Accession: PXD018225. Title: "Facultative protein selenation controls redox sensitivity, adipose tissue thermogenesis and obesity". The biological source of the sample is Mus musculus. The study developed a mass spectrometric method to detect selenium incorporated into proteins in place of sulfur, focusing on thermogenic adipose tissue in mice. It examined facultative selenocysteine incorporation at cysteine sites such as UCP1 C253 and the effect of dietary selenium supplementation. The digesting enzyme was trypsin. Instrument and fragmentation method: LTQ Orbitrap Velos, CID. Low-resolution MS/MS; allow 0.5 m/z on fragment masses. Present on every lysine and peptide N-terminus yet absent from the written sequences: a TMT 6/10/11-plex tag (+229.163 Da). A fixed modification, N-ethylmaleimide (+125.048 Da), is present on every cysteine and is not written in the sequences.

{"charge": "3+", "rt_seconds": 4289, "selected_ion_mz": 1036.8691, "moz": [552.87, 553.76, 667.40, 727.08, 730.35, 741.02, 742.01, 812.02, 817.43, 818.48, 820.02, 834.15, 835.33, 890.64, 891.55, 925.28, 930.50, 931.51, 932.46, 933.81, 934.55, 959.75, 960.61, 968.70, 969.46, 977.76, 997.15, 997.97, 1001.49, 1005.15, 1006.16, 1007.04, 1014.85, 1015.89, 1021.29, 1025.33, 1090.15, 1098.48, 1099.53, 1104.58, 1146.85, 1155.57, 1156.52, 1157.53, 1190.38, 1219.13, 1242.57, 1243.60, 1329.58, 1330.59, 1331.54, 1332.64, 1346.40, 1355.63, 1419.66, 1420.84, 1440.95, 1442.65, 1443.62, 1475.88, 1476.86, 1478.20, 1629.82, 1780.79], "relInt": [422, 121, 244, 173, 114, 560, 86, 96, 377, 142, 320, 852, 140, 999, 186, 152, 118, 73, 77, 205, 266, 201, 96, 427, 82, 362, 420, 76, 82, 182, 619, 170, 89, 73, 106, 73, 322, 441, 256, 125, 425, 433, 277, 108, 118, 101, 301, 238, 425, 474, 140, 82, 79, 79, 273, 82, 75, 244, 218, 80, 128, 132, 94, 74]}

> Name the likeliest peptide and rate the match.
SEKEGDTQFWLSSGPALSGSWQPR, probability 99%

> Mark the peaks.
b6++ (552.87); b8++ (667.40); y6 (730.35); b9++ (741.02); y7 (817.43); y7 13C (818.48); b10++ (834.15); b11++ (890.64); y8 (930.50); y8 13C (931.51); b4 (932.46); b12++ (933.81); b13++ (977.76); b14-H2O++ (997.15); y9 (1001.49); b14++ (1006.16); b16++ (1090.15); y10 (1098.48); y10 13C (1099.53); b6 (1104.58); b17++ (1146.85); y11 (1155.57); y11 13C (1156.52); b18++ (1190.38); y12 (1242.57); y12 13C (1243.60); y13 (1329.58); b21-H2O++ (1346.40); b21++ (1355.63); b22++ (1419.66); y14 (1442.65); y14 13C (1443.62)

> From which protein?
CD109 antigen (Cd109, Q8R422), residues 1117 to 1140.

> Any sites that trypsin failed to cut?
1, C-terminal to K3.

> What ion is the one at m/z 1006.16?
The peak at m/z 1006.16 is assigned to b14++, which represents the first 14 residues (SEKEGDTQFWLSSG), charge 2+.